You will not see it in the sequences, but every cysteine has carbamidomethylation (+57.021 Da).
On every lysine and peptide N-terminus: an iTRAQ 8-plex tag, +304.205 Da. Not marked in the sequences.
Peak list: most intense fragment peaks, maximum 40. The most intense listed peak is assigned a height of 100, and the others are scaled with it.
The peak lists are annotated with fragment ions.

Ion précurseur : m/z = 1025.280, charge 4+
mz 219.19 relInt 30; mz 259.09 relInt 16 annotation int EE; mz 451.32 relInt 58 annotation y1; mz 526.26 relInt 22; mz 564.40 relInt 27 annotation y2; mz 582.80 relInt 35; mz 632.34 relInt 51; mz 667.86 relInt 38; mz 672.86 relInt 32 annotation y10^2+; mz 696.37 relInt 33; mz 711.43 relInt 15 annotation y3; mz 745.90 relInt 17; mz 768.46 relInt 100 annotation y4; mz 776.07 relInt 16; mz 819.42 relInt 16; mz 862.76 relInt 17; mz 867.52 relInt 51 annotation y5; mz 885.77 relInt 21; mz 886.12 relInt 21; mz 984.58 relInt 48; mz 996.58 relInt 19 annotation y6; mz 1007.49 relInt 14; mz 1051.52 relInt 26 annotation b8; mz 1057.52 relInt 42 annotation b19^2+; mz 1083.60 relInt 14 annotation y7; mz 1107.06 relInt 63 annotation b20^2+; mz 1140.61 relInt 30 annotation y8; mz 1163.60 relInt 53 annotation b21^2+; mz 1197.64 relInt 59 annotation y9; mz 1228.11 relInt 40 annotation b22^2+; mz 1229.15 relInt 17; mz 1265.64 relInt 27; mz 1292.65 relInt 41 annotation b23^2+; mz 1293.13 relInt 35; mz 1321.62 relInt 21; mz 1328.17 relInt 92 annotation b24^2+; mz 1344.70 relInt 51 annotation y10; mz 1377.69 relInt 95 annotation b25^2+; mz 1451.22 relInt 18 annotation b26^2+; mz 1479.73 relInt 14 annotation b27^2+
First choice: ASSTGDIDLVAGVGCHPATVLEEAVFGGSEVGM(ox)LK [0.99]
PTMs: oxidation on M33 | Chemical formula: C163[13C]14H289N45[15N]2O59S2 | Explained intensity: 67% | Source protein: Dienelactone hydrolase domain-containing protein (PTTT1_LOCUS6257, A0A8J9TEI9) | Location: 50-84 | Species: Phaeodactylum tricornutum | Observed mass: 4097.091 Da

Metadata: The sample originates from Phaeodactylum tricornutum. Sample details: material: cells. Digestion: trypsin. The experiment used LTQ Orbitrap Velos as its mass spectrometer.